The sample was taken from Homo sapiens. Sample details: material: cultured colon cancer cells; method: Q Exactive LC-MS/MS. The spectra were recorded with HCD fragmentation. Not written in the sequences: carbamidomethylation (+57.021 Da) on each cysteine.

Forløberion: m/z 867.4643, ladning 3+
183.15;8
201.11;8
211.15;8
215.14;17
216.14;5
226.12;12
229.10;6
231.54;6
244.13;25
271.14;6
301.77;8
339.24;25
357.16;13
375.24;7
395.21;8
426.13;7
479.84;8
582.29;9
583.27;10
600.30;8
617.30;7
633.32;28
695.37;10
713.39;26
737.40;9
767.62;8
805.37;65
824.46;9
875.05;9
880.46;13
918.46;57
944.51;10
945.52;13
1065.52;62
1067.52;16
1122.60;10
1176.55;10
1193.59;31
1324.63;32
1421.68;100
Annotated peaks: y3 (375.24) | y5 (633.32) | y7 (805.37) | y8 (918.46) | y9 (1065.52) | y10 (1193.59) | y11 (1324.63) | y12 (1421.68) | y15++ (880.46) | y16++ (944.51) | b5 (600.30) | b6 (713.39) | y4-NH3++ (244.13) | y10-NH3 (1176.55) | b5-H2O (582.29) | b5-NH3 (583.27) | b7-NH3 (824.46) | a2 (215.14) | int. PI-CO (183.15) | int. PM-CO (201.11) | int. PI (211.15) | int. PM (229.10) | int. LKP (339.24) | int. PMQ (357.16)
Rank 1: ELDKNLKPIKPMQFLGDEETVR (99%)
PTMs: none | Mass error: +1.2 ppm | Bond coverage: 11 of 21 | Source protein: Phosphoglycerate mutase 1 (PGAM1, P18669) | Protein's organism: Homo sapiens | Measured neutral mass: 2599.371 Da | Order not fixed by the main ion series: E1-N5, P8-K10, G16-D17, T20-R22